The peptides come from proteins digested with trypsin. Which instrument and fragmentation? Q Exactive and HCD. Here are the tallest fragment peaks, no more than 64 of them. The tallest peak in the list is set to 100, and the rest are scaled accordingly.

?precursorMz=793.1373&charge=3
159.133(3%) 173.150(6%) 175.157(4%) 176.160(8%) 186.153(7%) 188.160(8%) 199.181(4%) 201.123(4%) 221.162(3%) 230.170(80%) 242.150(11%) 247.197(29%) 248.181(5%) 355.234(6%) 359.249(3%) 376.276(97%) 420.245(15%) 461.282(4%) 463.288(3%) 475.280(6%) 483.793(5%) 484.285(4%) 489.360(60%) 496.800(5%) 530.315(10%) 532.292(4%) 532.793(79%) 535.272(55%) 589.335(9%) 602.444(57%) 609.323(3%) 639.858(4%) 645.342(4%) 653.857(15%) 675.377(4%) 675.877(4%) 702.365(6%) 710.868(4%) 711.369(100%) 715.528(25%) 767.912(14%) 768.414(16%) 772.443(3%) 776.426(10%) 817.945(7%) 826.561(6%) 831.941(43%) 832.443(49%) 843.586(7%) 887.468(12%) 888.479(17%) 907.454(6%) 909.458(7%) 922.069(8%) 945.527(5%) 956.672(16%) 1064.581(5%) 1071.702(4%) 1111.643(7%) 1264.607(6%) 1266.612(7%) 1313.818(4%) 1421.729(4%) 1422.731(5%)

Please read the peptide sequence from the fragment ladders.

With m/z 793.1373 and charge 3+, the precursor has a neutral mass of 2376.390 Da.

y ions, from the C-terminus, starting at water plus a proton (19.018):
y1 376.276: +357.258 = K(+229.16)
y2 489.360: +113.084 = L/I
y3 602.444: +113.084 = L/I
y4 715.528: +113.084 = L/I
y5 843.586: +128.058 = Q
y6 956.672: +113.086 = L/I
y7 1071.702: +115.030 = D
y9 1313.818: +242.116 = possibly E + L/I, or N + Q (order not shown)
Going from the last y ion to the whole peptide (MH+): 1063.58 = an unread stretch

b series, N-terminal end first, starting from the mass of a proton (1.007):
b1 420.245: +419.238 = W(+3.99) with the terminal +229.16
b2 535.272: +115.027 = D
b(n) 1064.581: +529.309 = an unread stretch
b(n) 1421.729: +357.148 = an unread stretch

Putting the steps together: (+229.16)-W(+3.99)D(529.309 Da)(242.116 Da)DLQLLLK(+229.16). This is not a full sequence. L is written for L/I.

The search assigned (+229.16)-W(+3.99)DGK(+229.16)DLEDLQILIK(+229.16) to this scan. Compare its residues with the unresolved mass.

The gap of 529.309 is GK(+229.16)D, calculated 529.306.
The gap of 242.116 is LE, calculated 242.127.
The peptide's calculated mass is 2376.387 Da.

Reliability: highly likely
Fragment annotation:
376.28: y1
489.36: y2
602.44: y3
715.53: y4
843.59: y5
956.67: y6
1071.70: y7
1313.82: y9
922.07: y12^2+
420.25: b1
535.27: b2
475.28: b4^2+
1064.58: b5
532.79: b5^2+
589.34: b6^2+
653.86: b7^2+
1421.73: b8
711.37: b8^2+
767.91: b9^2+
831.94: b10^2+
888.48: b11^2+
359.25: y1-NH3
826.56: y5-NH3
645.34: b7-NH3^2+
702.37: b8-H2O^2+
242.15: internal LQ
355.23: internal LQI
530.32: internal DGK(+229.16)
230.17: whole tag
768.41: b9^2+ iso1
832.44: b10^2+ iso1
1422.73: b8 iso1